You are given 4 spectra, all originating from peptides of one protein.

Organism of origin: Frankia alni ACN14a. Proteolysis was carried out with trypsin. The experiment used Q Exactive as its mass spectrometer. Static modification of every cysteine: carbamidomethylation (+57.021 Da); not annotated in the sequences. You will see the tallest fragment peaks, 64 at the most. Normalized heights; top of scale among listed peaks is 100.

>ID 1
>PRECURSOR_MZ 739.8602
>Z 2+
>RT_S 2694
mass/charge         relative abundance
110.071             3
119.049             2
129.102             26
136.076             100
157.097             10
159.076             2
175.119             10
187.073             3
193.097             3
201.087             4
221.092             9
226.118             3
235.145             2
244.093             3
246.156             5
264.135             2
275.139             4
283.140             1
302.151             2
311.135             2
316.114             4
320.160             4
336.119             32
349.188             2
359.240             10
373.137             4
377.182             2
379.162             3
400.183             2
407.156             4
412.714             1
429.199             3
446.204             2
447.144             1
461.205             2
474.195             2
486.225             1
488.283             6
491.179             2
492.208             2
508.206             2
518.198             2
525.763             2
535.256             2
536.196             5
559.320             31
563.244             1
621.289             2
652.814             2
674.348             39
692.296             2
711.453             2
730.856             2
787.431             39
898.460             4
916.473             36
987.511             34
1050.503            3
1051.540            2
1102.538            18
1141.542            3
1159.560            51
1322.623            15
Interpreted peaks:
m/z 129.102: a2
m/z 136.076: immonium Y
m/z 157.097: b2
m/z 159.076: int DA-CO
m/z 175.119: y1
m/z 187.073: int DA
m/z 193.097: int YG-CO
m/z 201.087: int AE
m/z 221.092: int YG
m/z 244.093: int GDA
m/z 246.156: y2
m/z 302.151: b3-H2O
m/z 316.114: int DAE
m/z 320.160: b3
m/z 336.119: int YGD
m/z 349.188: a4
m/z 359.240: y3
m/z 373.137: int GDAE
m/z 377.182: b4
m/z 407.156: int YGDA
m/z 429.199: int DAEI
m/z 474.195: b5-H2O
m/z 488.283: y4
m/z 492.208: b5
m/z 559.320: y5
m/z 563.244: b6
m/z 652.814: y12-H2O²⁺
m/z 674.348: y6
m/z 730.856: precursor-H2O²⁺
m/z 787.431: y7
m/z 898.460: y8-H2O
m/z 916.473: y8
m/z 987.511: y9
m/z 1102.538: y10
m/z 1141.542: y11-H2O
m/z 1159.560: y11
m/z 1322.623: y12
Hits:
- GVYGDAEIDAELAR, 0.99

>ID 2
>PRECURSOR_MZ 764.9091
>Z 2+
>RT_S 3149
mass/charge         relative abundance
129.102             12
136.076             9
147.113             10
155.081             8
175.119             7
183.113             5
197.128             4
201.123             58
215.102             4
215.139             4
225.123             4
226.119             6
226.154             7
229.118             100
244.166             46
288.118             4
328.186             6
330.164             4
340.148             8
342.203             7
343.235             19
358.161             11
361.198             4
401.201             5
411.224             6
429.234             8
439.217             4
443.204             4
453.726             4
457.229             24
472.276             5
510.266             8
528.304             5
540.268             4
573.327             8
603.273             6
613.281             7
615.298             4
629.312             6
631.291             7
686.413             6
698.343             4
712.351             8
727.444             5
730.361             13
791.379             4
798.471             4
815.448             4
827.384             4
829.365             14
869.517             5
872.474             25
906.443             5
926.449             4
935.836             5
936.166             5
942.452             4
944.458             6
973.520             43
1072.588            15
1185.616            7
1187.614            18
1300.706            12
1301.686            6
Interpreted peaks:
m/z 129.102: y1-H2O
m/z 147.113: y1
m/z 197.128: int VP
m/z 201.123: a2
m/z 215.102: int DV
m/z 215.139: int LT
m/z 226.154: y2-H2O
m/z 229.118: b2
m/z 244.166: y2
m/z 288.118: int TGE
m/z 328.186: int LDV
m/z 330.164: int TEV
m/z 340.148: int ELD-H2O
m/z 342.203: b3
m/z 343.235: y3
m/z 358.161: int ELD
m/z 401.201: int TGEL
m/z 429.234: a4
m/z 439.217: b4-H2O
m/z 457.229: b4
m/z 472.276: y4
m/z 573.327: y5
m/z 686.413: y6
m/z 815.448: y7
m/z 872.474: y8
m/z 973.520: y9
m/z 1072.588: y10
m/z 1187.614: y11
m/z 1300.706: y12
Hits:
- VELDVTGELTEVPK, 0.99

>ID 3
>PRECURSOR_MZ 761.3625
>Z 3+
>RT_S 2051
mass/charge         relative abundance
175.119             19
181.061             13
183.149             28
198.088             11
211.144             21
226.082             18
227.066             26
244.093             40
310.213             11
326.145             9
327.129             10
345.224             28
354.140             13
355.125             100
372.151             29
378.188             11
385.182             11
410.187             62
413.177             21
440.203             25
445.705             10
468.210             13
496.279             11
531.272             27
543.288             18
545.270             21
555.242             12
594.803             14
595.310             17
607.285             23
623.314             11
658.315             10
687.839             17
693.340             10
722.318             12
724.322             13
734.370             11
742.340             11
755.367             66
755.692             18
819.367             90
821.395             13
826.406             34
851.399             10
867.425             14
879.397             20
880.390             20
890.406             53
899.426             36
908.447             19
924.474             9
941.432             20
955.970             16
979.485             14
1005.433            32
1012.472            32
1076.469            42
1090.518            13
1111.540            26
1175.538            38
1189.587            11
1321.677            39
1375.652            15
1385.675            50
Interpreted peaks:
m/z 175.119: y1
m/z 183.149: int PI-CO
m/z 211.144: int PI
m/z 226.082: b2-H2O
m/z 227.066: b2-NH3
m/z 244.093: b2
m/z 310.213: int PIV
m/z 326.145: int STH
m/z 345.224: y3
m/z 354.140: b3-H2O
m/z 355.125: b3-NH3
m/z 372.151: b3
m/z 378.188: y7-CH4SO²⁺
m/z 410.187: y7²⁺
m/z 413.177: int SSTH
m/z 440.203: b8-H2O²⁺
m/z 445.705: y8²⁺
m/z 468.210: b4-NH3
m/z 496.279: int PIVAD
m/z 543.288: y5-CH4SO
m/z 545.270: b10-H2O²⁺
m/z 555.242: b5-NH3
m/z 594.803: b11-H2O²⁺
m/z 595.310: b11-H2O²⁺ 13C
m/z 607.285: y5
m/z 658.315: y6-CH4SO
m/z 687.839: b13-H2O²⁺
m/z 693.340: y13²⁺
m/z 722.318: y6
m/z 742.340: b7-H2O
m/z 755.367: y7-CH4SO
m/z 755.692: precursor-NH3³⁺
m/z 819.367: y7
m/z 826.406: y8-CH4SO
m/z 867.425: y17-CH4SO²⁺
m/z 879.397: b8-H2O
m/z 890.406: y8
m/z 899.426: y17²⁺
m/z 941.432: y9-CH4SO
m/z 955.970: y18²⁺
m/z 1005.433: y9
m/z 1012.472: y10-CH4SO
m/z 1076.469: y10
m/z 1090.518: b10-NH3
m/z 1111.540: y11-CH4SO
m/z 1175.538: y11
m/z 1189.587: b11-NH3
m/z 1321.677: y13-CH4SO
m/z 1375.652: b13-NH3
m/z 1385.675: y13
Hits:
- QDQLSSTHPIVADAPDM(ox)DAVR, 0.99

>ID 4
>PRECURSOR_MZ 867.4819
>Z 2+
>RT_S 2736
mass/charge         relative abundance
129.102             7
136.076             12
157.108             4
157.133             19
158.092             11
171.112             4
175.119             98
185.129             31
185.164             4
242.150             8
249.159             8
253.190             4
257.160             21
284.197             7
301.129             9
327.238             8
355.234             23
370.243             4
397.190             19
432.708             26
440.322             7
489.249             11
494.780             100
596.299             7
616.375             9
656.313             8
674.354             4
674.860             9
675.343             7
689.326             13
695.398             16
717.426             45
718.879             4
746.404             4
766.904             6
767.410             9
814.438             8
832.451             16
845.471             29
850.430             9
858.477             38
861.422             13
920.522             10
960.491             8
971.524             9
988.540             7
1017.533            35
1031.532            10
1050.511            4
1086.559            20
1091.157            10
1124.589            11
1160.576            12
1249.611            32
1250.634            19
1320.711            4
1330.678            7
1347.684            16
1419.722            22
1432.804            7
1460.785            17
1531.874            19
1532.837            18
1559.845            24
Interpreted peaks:
m/z 136.076: immonium Y
m/z 157.108: y1-H2O
m/z 157.133: a2
m/z 158.092: y1-NH3
m/z 171.112: int IG
m/z 175.119: y1
m/z 185.129: b2
m/z 242.150: int AIG
m/z 257.160: y2-NH3
m/z 284.197: int IGL
m/z 327.238: a4
m/z 355.234: b4
m/z 370.243: y3-NH3
m/z 494.780: y9²⁺
m/z 616.375: y6
m/z 674.354: b13²⁺
m/z 717.426: y7
m/z 718.879: y13²⁺
m/z 746.404: b7
m/z 766.904: y14-NH3²⁺
m/z 767.410: y14-NH3²⁺ 13C
m/z 814.438: y8-H2O
m/z 832.451: y8
m/z 858.477: precursor-H2O²⁺
m/z 971.524: y9-NH3
m/z 988.540: y9
m/z 1017.533: b9
m/z 1086.559: y10-NH3
m/z 1249.611: y11-NH3
m/z 1330.678: b13-NH3
m/z 1347.684: b13
m/z 1419.722: y13-NH3
m/z 1460.785: b14
m/z 1559.845: b15
Hits:
- LAIGLYDRDTTGALVR, 0.99

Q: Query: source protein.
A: Aminopeptidase N (FRAAL1858, Q0RPM3).

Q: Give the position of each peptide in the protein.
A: QDQLSSTHPIVADAPDMDAVR (353-373), LAIGLYDRDTTGALVR (486-501), VELDVTGELTEVPK (505-518), GVYGDAEIDAELAR (696-709).

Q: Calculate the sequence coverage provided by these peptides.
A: Coverage 8% (65/849 residues).